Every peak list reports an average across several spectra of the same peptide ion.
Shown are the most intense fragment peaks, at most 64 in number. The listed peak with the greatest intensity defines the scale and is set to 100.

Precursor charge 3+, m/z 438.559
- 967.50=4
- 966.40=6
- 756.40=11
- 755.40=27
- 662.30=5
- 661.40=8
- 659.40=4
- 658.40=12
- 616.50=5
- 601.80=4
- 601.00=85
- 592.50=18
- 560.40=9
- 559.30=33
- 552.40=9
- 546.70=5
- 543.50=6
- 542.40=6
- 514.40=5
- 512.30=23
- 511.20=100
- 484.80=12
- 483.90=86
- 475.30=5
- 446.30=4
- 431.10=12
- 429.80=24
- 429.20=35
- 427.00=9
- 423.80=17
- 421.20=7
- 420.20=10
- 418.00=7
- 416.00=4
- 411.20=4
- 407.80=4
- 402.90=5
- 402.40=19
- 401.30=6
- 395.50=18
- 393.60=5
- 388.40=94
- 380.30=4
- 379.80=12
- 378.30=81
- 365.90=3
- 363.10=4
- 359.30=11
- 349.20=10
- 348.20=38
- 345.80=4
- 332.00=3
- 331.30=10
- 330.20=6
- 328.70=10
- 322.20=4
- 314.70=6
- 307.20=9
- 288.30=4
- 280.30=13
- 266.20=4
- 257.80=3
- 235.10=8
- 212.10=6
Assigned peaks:
y4 511.20
y8(2+) or b8(2+) 483.90
y10(2+) 601.00
y6(2+) 378.30
y3 or b3 348.20
b5 559.30
y6 755.40
y4 iso1 512.30
b7(2+) 402.40
b5(2+) 280.30
y5 658.40
y6 iso1 756.40
b6(2+) 328.70
y9(2+) 552.40
b5 iso1 560.40
y5 iso1 659.40
Proposed sequence: LPHPNPFYNSK (prob. 99%)
Mods: none; Chemical formula: C62H88N16O16; Calculated mass: 1312.6564 Da; Intensity explained: 55%; Backbone bonds with an ion: 5 of 10; Order not shown by the fragments: H3-N5, Y8-K11

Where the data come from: The origin of the sample is Schizosaccharomyces pombe. Fragment ions were generated by CID. Fragment tolerance: 0.5 m/z.